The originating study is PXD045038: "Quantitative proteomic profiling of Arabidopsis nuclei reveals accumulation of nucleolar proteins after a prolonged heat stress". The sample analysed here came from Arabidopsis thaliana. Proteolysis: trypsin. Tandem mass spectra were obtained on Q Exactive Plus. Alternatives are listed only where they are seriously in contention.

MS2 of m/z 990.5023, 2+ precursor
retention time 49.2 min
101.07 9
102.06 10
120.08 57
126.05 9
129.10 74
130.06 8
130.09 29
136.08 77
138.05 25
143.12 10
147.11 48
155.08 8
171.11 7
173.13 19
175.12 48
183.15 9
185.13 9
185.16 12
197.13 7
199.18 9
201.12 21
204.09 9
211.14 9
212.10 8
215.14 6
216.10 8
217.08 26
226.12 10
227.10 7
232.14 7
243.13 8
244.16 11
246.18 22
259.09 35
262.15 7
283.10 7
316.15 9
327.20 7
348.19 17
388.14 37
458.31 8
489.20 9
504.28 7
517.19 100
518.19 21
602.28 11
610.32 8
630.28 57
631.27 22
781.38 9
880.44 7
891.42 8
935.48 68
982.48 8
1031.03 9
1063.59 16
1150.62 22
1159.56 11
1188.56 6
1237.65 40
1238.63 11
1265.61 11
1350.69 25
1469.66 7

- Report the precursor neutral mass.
  Taking the proton mass 1.00728 off the m/z and then multiplying by 2 gives 1978.990 Da.

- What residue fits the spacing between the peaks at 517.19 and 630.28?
  The gap is 113.09, which matches leucine or isoleucine (L/I), residue mass 113.08.

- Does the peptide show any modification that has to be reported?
  Yep: cyclisation to pyroglutamate on the N-terminus.

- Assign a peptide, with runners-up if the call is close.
  (pyro)-QFEEILSSKPEVNSYVK (confidence 99%)

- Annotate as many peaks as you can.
  147.11 y1
246.18 y2
610.32 y5
935.48 y8
1063.59 y9
1150.62 y10
1237.65 y11
388.14 b3
517.19 b4
630.28 b5
129.10 y1-H2O
130.09 y1-NH3
489.20 a4
602.28 a5
227.10 internal PE
101.07 imm. Q
102.06 imm. E
120.08 imm. F
136.08 imm. Y

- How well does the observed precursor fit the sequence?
  Expected m/z 990.5017; deviation +0.6 ppm.

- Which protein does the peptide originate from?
  Dienelactone hydrolase domain-containing protein (At3g23600, A0A654FBX6), residues 183 to 199 (shared; other genes: 3).

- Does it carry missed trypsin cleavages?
  None were missed.

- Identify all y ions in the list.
  y1, y2, y5, y8, y9, y10 and y11.